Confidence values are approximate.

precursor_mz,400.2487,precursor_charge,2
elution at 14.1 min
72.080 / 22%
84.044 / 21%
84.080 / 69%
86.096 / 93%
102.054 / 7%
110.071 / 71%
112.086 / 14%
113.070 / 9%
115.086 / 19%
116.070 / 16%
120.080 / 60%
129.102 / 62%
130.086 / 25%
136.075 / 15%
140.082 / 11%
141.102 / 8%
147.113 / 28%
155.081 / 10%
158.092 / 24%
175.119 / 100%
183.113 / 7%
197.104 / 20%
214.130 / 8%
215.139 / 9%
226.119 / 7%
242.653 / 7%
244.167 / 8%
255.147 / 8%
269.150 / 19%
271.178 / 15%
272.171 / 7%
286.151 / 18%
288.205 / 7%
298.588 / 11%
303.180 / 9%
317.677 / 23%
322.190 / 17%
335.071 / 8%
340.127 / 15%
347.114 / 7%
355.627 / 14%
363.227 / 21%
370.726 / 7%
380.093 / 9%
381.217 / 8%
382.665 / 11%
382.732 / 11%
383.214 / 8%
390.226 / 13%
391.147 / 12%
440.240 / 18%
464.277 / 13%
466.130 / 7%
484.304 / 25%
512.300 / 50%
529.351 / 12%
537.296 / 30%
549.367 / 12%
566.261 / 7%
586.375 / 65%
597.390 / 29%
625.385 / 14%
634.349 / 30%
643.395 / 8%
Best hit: GRGGALLR (prob. 0.60); or none of these (prob. 0.40)
Measured neutral mass: 798.483 Da
Ion assignments: 86.096 imm(L/I); 158.092 y1-NH3; 175.119 y1; 197.104 b2-NH3; 214.130 b2; 271.178 y2-NH3; 288.205 y2; 363.227 y7-NH3^2; 484.304 a6; 512.300 b6; 529.351 y5; 586.375 y6; 597.390 a7; 625.385 b7

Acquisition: organism=Lathyrus oleraceus. Sample conditions: material: chloroplast membrane fraction; extract: sucrose gradient membrane fraction, in-gel tryptic digest. The enzyme used for digestion was trypsin. Spectrometer: Orbitrap Eclipse.